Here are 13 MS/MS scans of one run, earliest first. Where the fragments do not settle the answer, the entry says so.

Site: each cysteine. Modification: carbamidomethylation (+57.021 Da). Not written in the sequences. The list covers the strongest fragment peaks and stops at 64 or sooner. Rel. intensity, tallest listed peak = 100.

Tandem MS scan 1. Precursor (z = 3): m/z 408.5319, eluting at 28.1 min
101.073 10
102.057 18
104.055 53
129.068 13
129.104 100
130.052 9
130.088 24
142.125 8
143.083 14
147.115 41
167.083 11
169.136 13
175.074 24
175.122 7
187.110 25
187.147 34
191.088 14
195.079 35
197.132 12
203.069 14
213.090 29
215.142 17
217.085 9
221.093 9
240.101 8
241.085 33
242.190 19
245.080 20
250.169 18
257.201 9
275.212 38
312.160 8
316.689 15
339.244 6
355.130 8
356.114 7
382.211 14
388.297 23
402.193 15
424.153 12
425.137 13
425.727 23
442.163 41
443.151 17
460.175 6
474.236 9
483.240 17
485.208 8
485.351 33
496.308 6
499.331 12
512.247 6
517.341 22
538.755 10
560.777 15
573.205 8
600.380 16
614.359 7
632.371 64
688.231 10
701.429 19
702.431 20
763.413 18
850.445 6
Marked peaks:
- 147.115: y1
- 275.212: y2
- 388.297: y3
- 517.341: y4
- 632.371: y5
- 316.689: y5++
- 763.413: y6
- 382.211: y6++
- 850.445: y7
- 425.727: y7++
- 483.240: y8++
- 460.175: b4
- 129.104: y1-H2O
- 130.088: y1-NH3
- 257.201: y2-H2O
- 499.331: y4-H2O
- 250.169: y4-H2O++
- 614.359: y5-H2O
- 474.236: y8-H2O++
- 538.755: y9-H2O++
- 240.101: b2-H2O
- 241.085: b2-NH3
- 355.130: b3-H2O
- 356.114: b3-NH3
- 442.163: b4-H2O
- 443.151: b4-NH3
- 573.205: b5-H2O
- 688.231: b6-H2O
- 101.073: a1
- 402.193: precursor-H2O+++
- 175.074: internal-DS-CO
- 203.069: internal-DS
- 217.085: internal-ED-CO
- 242.190: internal-LK
- 245.080: internal-ED
- 102.057: imm(E)
- 104.055: imm(M)
Best hit: QEDSMDELKK picked at isotope +1 [99%]
Elemental formula: C49H83N13O21S
Monoisotopic mass: 1221.5547 Da
Stretches of unproven order: Q1-E2

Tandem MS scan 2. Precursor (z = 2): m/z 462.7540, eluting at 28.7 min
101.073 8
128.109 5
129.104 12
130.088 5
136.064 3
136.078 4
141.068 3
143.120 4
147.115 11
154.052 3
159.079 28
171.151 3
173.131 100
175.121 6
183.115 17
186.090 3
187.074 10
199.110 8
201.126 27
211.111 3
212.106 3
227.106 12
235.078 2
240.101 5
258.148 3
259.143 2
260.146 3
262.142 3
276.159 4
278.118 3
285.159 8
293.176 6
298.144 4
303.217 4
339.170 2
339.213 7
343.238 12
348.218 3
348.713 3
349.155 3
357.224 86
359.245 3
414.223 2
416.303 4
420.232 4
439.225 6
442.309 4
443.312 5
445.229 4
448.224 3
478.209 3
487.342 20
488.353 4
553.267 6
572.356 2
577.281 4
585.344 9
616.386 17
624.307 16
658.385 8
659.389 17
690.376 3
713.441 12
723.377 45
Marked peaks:
- 147.115: y1
- 276.159: y2
- 439.225: y3
- 553.267: y4
- 624.307: y5
- 723.377: y6
- 201.126: b2
- 129.104: y1-H2O
- 130.088: y1-NH3
- 258.148: y2-H2O
- 183.115: b2-H2O
- 173.131: a2
- 285.159: internal-VAN
- 349.155: internal-ANY
- 448.224: internal-VANY
- 136.078: imm(Y)
Best hit: TVVANYEK picked at isotope +1 [99%]
Elemental formula: C41H66N10O14
Monoisotopic mass: 922.4760 Da
Stretches of unproven order: T1-V2

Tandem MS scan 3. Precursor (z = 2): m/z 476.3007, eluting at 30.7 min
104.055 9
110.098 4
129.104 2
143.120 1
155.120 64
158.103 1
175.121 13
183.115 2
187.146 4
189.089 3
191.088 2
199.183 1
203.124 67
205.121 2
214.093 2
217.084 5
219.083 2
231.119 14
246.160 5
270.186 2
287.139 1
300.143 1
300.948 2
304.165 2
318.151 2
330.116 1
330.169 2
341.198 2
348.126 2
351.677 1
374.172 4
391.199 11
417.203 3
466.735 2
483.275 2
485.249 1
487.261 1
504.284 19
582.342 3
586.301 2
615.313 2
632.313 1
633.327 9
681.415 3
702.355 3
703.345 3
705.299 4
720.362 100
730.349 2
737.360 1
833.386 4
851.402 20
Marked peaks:
- 341.198: y3
- 483.275: y5
- 582.342: y6
- 681.415: y7
- 270.186: b3
- 129.104: a2
Best hit: VGIVVAAHGK picked at isotope +1 [55%] / anything else [45%]

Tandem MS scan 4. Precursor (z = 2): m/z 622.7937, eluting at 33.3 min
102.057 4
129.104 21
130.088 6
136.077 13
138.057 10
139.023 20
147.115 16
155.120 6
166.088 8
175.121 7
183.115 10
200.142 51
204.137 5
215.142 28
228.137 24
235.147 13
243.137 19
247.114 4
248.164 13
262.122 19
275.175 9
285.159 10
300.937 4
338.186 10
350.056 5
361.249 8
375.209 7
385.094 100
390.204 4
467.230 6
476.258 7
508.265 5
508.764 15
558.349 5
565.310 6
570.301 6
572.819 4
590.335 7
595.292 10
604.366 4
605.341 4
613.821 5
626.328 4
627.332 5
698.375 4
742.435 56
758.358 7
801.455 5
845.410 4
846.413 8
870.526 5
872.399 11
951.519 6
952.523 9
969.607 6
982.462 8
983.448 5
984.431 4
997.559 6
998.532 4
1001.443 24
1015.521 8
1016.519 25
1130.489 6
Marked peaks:
- 175.121: y1
- 338.186: y2
- 467.230: y3
- 595.292: y4
- 758.358: y5
- 872.399: y6
- 1001.443: y7
- 1130.489: y8
- 243.137: b2
- 215.142: a2
- 102.057: imm(E)
- 136.077: imm(Y)
Best hit: LEENYQEYR picked at isotope +1 [99%]
Elemental formula: C54H78N14O20
Monoisotopic mass: 1242.5517 Da
Stretches of unproven order: none

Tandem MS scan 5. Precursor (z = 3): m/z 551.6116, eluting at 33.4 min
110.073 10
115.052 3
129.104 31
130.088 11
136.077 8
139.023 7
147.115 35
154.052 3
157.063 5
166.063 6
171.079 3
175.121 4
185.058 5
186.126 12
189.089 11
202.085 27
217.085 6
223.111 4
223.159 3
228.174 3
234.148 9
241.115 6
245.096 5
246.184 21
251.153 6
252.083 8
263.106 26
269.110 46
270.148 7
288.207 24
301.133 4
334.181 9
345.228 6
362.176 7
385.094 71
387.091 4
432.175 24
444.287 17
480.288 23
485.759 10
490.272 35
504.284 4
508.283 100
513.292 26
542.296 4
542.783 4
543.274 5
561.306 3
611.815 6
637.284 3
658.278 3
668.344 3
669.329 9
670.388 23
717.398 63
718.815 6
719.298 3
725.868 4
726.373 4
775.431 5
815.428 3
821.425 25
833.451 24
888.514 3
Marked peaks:
- 175.121: y1
- 288.207: y2
- 561.306: y5
- 821.425: y7
- 611.815: y11++
- 669.329: y12++
- 725.868: y13++
- 202.085: b2
- 185.058: b2-NH3
- 136.077: imm(Y)
- 726.373: y13++ isotope
Best hit: SNIDSEGKPYTGDIR picked at isotope +1 [90%]
Elemental formula: C69H110N20O27
Monoisotopic mass: 1650.7849 Da
Stretches of unproven order: S1-N2, S5-K8, P9-Y10, T11-D13

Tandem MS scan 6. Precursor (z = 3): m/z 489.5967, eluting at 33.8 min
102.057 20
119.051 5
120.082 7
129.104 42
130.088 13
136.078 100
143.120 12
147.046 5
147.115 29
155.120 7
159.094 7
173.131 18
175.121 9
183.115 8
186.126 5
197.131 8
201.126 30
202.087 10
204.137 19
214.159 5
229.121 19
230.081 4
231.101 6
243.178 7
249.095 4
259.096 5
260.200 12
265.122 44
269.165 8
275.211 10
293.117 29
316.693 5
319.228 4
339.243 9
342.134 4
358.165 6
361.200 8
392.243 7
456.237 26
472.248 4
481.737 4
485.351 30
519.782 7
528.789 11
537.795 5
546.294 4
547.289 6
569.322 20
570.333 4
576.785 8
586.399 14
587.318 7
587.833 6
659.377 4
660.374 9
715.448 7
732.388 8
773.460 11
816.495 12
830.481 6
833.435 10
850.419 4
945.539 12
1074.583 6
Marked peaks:
- 147.115: y1
- 275.211: y2
- 485.351: y4
- 243.178: y4++
- 586.399: y5
- 715.448: y6
- 816.495: y7
- 945.539: y8
- 1074.583: y9
- 537.795: y9++
- 293.117: b2
- 129.104: y1-H2O
- 130.088: y1-NH3
- 528.789: y9-H2O++
- 265.122: a2
- 201.126: internal-EV-CO
- 229.121: internal-EV
- 231.101: internal-ET
- 259.096: internal-EE
- 339.243: internal-PLK
- 358.165: internal-EVE
- 102.057: imm(E)
- 136.078: imm(Y)
Best hit: YEVEETETPLKK picked at isotope +1 [99%]
Elemental formula: C65H104N14O24
Monoisotopic mass: 1464.7348 Da
Stretches of unproven order: Y1-E2, P9-L10

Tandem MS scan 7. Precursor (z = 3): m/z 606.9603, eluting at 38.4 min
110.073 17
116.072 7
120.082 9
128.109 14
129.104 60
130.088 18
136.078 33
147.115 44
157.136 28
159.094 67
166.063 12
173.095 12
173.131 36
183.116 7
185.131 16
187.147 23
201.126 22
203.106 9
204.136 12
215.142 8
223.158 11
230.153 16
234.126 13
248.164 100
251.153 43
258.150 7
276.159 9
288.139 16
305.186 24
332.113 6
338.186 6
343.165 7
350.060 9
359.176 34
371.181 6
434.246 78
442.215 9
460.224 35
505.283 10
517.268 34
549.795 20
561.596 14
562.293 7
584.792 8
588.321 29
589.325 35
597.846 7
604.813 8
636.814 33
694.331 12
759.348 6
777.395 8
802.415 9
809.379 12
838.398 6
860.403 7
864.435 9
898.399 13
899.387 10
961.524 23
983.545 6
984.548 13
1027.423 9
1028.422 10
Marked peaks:
- 147.115: y1
- 204.136: y2
- 305.186: y3
- 517.268: y5
- 636.814: y11++
- 694.331: y12++
- 809.379: y14++
- 201.126: b2
- 129.104: y1-H2O
- 130.088: y1-NH3
- 604.813: y11-CH4SO++
- 183.116: b2-H2O
- 173.131: a2
- 110.073: imm(H)
- 120.082: imm(F)
Best hit: VTTEDPM(+15.99)NHFLPDTGK picked at isotope +1 [85%] / anything else [15%]
Elemental formula: C78H120N20O28S
Monoisotopic mass: 1816.8302 Da
Stretches of unproven order: V1-T2, T3-E4, P6-L11, P12-D13

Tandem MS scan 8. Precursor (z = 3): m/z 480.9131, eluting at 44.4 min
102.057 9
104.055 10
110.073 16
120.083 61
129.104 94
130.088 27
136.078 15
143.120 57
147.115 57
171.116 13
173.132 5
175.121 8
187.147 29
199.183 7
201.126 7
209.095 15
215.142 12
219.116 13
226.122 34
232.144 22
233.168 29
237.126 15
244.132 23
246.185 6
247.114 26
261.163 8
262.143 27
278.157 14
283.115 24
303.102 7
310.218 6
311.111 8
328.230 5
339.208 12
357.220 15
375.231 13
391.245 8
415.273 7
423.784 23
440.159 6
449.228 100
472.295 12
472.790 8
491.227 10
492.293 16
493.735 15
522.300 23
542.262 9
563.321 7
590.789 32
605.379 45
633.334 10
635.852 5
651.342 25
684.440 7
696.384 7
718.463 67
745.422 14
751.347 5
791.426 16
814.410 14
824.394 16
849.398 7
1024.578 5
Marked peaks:
- 175.121: y1
- 232.144: y2
- 491.227: y5
- 849.398: y8
- 493.735: y9++
- 542.262: y10++
- 590.789: y11++
- 261.163: b2
- 209.095: y4-NH3++
- 233.168: a2
- 104.055: imm(M)
- 110.073: imm(H)
- 120.083: imm(F)
Best hit: LFPPHNLMGSN(+0.98)GR [85%] / anything else [15%]
Elemental formula: C63H97N19O18S
Monoisotopic mass: 1439.6980 Da
Precursor mass error: +13.5 ppm
Stretches of unproven order: L1-F2, N6-M8, G9-N11

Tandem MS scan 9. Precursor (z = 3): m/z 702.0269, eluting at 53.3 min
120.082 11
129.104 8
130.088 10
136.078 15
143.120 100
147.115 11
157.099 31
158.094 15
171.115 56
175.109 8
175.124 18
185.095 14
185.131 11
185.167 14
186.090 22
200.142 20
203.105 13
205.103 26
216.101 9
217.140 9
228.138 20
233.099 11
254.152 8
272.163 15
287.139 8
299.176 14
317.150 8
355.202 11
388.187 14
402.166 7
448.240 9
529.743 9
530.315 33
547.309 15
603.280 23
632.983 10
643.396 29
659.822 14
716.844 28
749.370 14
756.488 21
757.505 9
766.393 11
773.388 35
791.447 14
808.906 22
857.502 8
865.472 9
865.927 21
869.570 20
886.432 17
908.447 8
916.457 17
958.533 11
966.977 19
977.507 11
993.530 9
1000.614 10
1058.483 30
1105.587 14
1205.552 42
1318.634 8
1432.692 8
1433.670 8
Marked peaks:
- 175.124: y1
- 448.240: y4
- 547.309: y5
- 749.370: y7
- 886.432: y8
- 1058.483: y10
- 529.743: y10++
- 1205.552: y11
- 603.280: y11++
- 1318.634: y12
- 659.822: y12++
- 1432.692: y13
- 716.844: y13++
- 773.388: y14++
- 808.906: y15++
- 865.927: y16++
- 916.457: y17++
- 966.977: y18++
- 171.115: b2
- 272.163: b3
- 158.094: y1-NH3
- 254.152: b3-H2O
- 355.202: b4-H2O
- 143.120: a2
- 175.109: internal-TT-CO
- 185.095: internal-TT-H2O
- 185.131: internal-AL
- 186.090: internal-NA
- 200.142: internal-LN-CO
- 203.105: internal-TT
- 216.101: internal-TN
- 228.138: internal-LN
- 287.139: internal-TNA
- 299.176: internal-NAL
- 317.150: internal-TTN
- 388.187: internal-TTNA
- 120.082: imm(F)
Best hit: AVTTNALNIFGDHSDVMAAR picked at isotope +1 [99%]
Elemental formula: C89H143N27O30S
Monoisotopic mass: 2102.0215 Da
Stretches of unproven order: A1-V2, G11-D12, S14-D15, M17-A19

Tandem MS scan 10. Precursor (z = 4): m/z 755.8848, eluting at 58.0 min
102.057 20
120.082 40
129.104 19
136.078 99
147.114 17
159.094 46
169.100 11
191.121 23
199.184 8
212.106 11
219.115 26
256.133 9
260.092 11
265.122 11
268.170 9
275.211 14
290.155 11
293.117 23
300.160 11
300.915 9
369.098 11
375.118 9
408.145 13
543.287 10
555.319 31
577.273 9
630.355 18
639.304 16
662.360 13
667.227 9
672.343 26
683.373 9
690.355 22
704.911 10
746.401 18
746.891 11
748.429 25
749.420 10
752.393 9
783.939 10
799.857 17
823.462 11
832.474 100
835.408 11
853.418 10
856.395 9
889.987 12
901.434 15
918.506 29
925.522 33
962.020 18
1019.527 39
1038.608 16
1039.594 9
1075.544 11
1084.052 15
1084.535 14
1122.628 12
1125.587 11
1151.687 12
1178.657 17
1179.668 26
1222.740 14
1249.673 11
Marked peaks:
- 147.114: y1
- 275.211: y2
- 925.522: y8
- 1038.608: y9
- 1151.687: y10
- 1222.740: y11
- 704.911: y12++
- 748.429: y13++
- 783.939: y14++
- 832.474: y15++
- 555.319: y15+++
- 889.987: y16++
- 918.506: y17++
- 962.020: y18++
- 1019.527: y19++
- 1084.052: y20++
- 219.115: b2
- 290.155: b3
- 577.273: b6
- 690.355: b7
- 853.418: b8
- 129.104: y1-H2O
- 823.462: y15-H2O++
- 1075.544: y20-NH3++
- 672.343: b7-H2O
- 835.408: b8-H2O
- 191.121: a2
- 662.360: a7
- 169.100: internal-PA
- 256.133: internal-PAS
- 260.092: internal-DSG
- 265.122: internal-YE-CO
- 293.117: internal-YE
- 300.160: internal-EGL
- 375.118: internal-DSGD
- 408.145: internal-YED
- 102.057: imm(E)
- 120.082: imm(F)
- 136.078: imm(Y)
- 159.094: imm(W)
Best hit: FAATEGLYEDSGDPASWALLGIHDVEKK picked at isotope +1 [99%]
Elemental formula: C136H203N33O45
Monoisotopic mass: 3018.4611 Da
Stretches of unproven order: F1-A2, T4-G6, G21-E26

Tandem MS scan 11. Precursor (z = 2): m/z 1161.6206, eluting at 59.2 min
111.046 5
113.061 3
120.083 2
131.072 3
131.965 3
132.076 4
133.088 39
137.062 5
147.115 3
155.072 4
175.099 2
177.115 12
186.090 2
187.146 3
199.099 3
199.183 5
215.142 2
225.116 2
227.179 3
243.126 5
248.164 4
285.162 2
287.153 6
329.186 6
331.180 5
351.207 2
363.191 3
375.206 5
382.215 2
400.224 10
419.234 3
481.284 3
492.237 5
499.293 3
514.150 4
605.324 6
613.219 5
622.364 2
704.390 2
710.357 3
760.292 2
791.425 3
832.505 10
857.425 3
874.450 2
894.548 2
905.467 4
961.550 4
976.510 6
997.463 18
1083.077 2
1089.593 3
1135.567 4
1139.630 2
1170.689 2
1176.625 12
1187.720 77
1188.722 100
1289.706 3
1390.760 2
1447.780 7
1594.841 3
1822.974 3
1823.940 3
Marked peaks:
- 147.115: y1
- 248.164: y2
- 363.191: y3
- 492.237: y4
- 605.324: y5
- 704.390: y6
- 791.425: y7
- 905.467: y8
- 976.510: y9
- 1089.593: y10
- 1176.625: y11
- 1289.706: y12
- 1390.760: y13
- 1447.780: y14
- 1594.841: y15
- 215.142: b2
- 329.186: b3
- 400.224: b4
- 499.293: b5
- 874.450: b8
- 382.215: b4-H2O
- 481.284: b5-H2O
- 710.357: b7-NH3
- 857.425: b8-NH3
- 187.146: a2
- 419.234: internal-FGTI
- 120.083: imm(F)
Best hit: TLNAVNNFGTISLANSVIEDTK picked at isotope +1 [98%]
Elemental formula: C100H165N27O36
Monoisotopic mass: 2320.1911 Da
Stretches of unproven order: T1-L2

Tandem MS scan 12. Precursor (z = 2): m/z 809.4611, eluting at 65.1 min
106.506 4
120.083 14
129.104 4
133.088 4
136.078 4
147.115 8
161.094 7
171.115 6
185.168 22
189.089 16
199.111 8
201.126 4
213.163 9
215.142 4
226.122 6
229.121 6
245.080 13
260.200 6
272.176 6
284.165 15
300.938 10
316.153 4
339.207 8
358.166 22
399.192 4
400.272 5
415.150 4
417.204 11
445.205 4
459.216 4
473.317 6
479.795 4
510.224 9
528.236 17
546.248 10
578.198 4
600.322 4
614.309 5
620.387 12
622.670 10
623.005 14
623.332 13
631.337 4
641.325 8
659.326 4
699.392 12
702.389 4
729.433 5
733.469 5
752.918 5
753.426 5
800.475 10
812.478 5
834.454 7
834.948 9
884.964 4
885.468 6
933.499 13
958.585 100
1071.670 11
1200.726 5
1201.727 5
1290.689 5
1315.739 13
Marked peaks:
- 147.115: y1
- 260.200: y2
- 473.317: y4
- 620.387: y5
- 733.469: y6
- 958.585: y8
- 479.795: y8++
- 1071.670: y9
- 1315.739: y11
- 189.089: b2
- 417.204: b4
- 546.248: b5
- 659.326: b6
- 129.104: y1-H2O
- 284.165: b3-H2O
- 399.192: b4-H2O
- 528.236: b5-H2O
- 641.325: b6-H2O
- 161.094: a2
- 631.337: a6
- 185.168: internal-VL-CO
- 201.126: internal-SI
- 213.163: internal-VL
- 226.122: internal-PQ
- 229.121: internal-ID
- 245.080: internal-DE
- 316.153: internal-SID
- 339.207: internal-LPQ
- 358.166: internal-IDE
- 600.322: internal-PQIFN
- 699.392: internal-PQIFNV
- 120.083: imm(F)
Best hit: TSIDELPQIFNVLK picked at isotope +1 [99%]
Elemental formula: C74H121N17O23
Monoisotopic mass: 1615.8821 Da
Stretches of unproven order: T1-S2, P7-Q8, N11-V12

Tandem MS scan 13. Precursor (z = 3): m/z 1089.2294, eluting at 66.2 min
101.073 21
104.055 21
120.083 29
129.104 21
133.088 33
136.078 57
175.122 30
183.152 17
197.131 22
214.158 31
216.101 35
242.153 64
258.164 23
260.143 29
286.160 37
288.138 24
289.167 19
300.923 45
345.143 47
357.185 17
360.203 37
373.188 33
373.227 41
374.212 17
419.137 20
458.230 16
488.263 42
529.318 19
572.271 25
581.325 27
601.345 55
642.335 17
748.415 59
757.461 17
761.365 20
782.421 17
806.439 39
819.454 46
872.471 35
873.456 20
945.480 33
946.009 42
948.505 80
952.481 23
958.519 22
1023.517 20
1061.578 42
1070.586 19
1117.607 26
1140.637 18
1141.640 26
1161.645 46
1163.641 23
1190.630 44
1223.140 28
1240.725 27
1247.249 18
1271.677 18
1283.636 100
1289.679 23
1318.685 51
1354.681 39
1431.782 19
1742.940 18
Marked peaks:
- 175.122: y1
- 289.167: y2
- 360.203: y3
- 488.263: y4
- 601.345: y5
- 748.415: y6
- 819.454: y7
- 948.505: y8
- 1061.578: y9
- 1190.630: y10
- 1318.685: y11
- 1431.782: y12
- 216.101: b2
- 345.143: b3
- 458.230: b4
- 572.271: b5
- 782.421: b7
- 945.480: b8
- 1289.679: y21-H2O++
- 374.212: internal-PIY
- 101.073: imm(Q)
- 120.083: imm(F)
- 136.078: imm(Y)
Best hit: SQELNPIYYQQNLNQLQEIEAFLQANR picked at isotope +1 [80%] / SQELNPIYYQQN(+0.98)LNQLQEIEAFLQANR [10%] / SQELNPIYYQQNLN(+0.98)QLQEIEAFLQANR [5%]

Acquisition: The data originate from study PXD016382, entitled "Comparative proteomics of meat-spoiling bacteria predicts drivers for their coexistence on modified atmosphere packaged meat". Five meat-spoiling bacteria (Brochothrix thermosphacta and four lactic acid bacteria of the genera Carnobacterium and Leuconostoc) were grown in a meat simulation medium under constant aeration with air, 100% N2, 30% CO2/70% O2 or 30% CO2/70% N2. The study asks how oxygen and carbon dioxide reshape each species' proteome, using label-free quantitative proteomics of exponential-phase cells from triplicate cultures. Experimental condition: material: bacterial cells; medium: meat simulation medium; time: exponential growth phase. Cleaved with trypsin. Fragmentation was carried out by HCD, with Q Exactive HF-X as the instrument.